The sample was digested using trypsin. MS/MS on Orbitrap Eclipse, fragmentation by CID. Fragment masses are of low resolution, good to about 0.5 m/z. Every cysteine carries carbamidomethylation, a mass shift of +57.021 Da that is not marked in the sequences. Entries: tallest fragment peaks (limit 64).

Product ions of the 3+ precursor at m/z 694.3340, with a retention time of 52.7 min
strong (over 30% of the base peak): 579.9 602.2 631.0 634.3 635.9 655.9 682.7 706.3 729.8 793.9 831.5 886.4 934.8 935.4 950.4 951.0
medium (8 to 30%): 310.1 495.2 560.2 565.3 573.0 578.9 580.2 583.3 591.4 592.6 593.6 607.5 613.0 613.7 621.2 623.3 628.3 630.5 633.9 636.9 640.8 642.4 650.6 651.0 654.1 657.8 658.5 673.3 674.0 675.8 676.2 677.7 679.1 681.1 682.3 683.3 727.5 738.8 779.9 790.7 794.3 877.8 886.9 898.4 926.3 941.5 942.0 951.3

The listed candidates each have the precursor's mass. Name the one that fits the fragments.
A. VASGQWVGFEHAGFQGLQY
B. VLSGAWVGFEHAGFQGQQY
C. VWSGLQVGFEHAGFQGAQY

Which one? B, VLSGAWVGFEHAGFQGQQY. The matched b and y ions number 4 for A, 13 for B and 7 for C.

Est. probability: 99%
Interpreted peaks:
951.0 b18^2
886.4 b17^2
729.8 b14^2
935.4 y17^2
793.9 b15^2
310.1 y2
495.2 y4
623.3 y5
592.6 b11^2
898.4 y8
583.3 y10^2 or b11-H2O^2